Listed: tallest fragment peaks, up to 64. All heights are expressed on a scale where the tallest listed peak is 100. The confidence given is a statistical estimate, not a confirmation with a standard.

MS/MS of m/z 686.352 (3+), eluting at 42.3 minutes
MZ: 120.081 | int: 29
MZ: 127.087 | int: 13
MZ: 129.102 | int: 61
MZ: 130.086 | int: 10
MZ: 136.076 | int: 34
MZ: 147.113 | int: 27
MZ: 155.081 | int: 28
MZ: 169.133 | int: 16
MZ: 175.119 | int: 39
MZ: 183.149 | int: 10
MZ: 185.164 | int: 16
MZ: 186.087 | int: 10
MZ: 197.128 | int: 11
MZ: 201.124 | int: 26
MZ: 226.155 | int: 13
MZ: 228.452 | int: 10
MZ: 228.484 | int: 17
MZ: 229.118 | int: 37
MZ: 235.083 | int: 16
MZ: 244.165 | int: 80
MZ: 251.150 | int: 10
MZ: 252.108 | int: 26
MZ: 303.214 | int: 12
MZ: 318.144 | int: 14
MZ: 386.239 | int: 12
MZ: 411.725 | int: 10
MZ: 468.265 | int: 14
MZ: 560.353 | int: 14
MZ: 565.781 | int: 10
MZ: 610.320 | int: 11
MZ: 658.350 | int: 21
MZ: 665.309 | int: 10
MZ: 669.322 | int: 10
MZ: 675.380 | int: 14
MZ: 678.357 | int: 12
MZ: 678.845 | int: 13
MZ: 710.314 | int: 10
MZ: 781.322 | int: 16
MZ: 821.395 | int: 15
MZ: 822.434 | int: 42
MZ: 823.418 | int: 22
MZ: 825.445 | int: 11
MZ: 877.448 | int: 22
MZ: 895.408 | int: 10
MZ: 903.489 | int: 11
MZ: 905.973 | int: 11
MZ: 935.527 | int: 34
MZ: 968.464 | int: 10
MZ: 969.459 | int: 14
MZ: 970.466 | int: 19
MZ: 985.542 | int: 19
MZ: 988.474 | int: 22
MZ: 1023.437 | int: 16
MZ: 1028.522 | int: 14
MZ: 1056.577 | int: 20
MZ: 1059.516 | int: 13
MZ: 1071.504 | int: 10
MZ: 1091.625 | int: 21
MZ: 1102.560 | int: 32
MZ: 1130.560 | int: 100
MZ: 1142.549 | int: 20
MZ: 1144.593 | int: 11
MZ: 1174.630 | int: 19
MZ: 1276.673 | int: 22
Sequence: NHEDTLANAGVLFDKEKR
Probability correct: 99%
Mods: none
Chemical formula: C88H141N27O30
Calculated mass: 2056.0338 Da
Share of listed intensity explained: 27%
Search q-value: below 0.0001
Species: Homo sapiens
Measured neutral mass: 2056.034 Da
Fragment matches: 120.08 Imm-F, 175.12 y(1)+, 235.08 b(2)-NH3+, 252.11 b(2)+, 303.21 y(2)+, 386.24 KEK internal, 411.73 y(6)++, 468.27 y(7)++, 560.35 y(4)+, 658.35 y(5)-NH3+, 675.38 y(5)+, 710.31 b(6)+, 822.43 y(6)+, 895.41 b(8)+, 903.49 y(16)++, 935.53 y(7)+, 1023.44 b(10)+, 1091.63 y(9)+

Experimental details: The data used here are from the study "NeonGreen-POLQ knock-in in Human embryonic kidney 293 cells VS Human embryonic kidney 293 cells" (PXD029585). Species of origin: Homo sapiens. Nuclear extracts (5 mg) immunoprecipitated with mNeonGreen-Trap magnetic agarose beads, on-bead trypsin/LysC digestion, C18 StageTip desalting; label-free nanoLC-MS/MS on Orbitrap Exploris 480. Digestion of the proteins employed trypsin. Measured on Orbitrap Exploris 480 (HCD).